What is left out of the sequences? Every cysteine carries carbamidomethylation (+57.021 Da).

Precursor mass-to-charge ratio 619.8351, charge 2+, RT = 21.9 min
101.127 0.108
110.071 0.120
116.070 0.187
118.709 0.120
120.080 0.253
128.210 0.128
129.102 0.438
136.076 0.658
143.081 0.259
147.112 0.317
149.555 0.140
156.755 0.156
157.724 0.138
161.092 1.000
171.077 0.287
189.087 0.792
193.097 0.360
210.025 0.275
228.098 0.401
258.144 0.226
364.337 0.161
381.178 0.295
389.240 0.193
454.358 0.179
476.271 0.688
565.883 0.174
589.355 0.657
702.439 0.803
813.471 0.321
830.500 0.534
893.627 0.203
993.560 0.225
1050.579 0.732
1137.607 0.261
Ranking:
1. TSGYQILSLEK: very high, 99%
Mods: none
Explained intensity: 72%
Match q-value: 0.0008
Neutral mass: 1237.656 Da
Residues the ladder does not order: L9-E10
Explained peaks:
| m/z | ion |
|---|---|
| 161.092 | a2 |
| 702.439 | y6 |
| 189.087 | b2 |
| 1050.579 | y9 |
| 476.271 | y4 |
| 136.076 | immonium Y |
| 589.355 | y5 |
| 830.500 | y7 |
| 129.102 | y1-H2O |
| 228.098 | b3-H2O |
| 813.471 | y7-NH3 |
| 147.112 | y1 |
| 171.077 | b2-H2O |
| 1137.607 | y10 |
| 258.144 | y2-H2O |
| 993.560 | y8 |
| 389.240 | y3 |

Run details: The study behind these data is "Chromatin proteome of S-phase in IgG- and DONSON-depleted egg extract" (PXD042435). Sample source (organism): Xenopus laevis. Sample conditions: material: egg extract replicating chromatin; fraction: band 08. Protease used: trypsin. The peptides were measured on Orbitrap Fusion Lumos.